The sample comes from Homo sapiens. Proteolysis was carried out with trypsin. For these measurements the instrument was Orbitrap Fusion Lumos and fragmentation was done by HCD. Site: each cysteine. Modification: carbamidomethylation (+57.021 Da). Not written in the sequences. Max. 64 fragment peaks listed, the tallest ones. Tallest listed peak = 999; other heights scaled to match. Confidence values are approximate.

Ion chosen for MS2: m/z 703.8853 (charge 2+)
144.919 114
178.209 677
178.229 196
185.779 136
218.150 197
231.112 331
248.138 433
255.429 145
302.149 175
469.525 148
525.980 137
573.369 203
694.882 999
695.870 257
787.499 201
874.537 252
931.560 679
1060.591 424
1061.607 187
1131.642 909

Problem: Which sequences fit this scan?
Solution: QFAEGSTLK[+114.0429]LAK (0.95) or QFAEGSTLKLAK[+114.0429] (0.05)
Same sequence; the site is what is uncertain.

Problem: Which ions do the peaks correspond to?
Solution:
ion	m/z
precursor-H2O²⁺	694.88
y10	1131.64
y8	931.56
a2	248.14
y9	1060.59
y7	874.54
y4	573.37
y6	787.50
y2	218.15

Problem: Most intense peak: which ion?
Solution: At m/z 694.882 the ion is precursor-H2O²⁺, which denotes the whole peptide after loss of water.

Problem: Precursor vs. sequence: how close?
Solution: The error is -0.3 ppm, given a calculated m/z of 703.8855.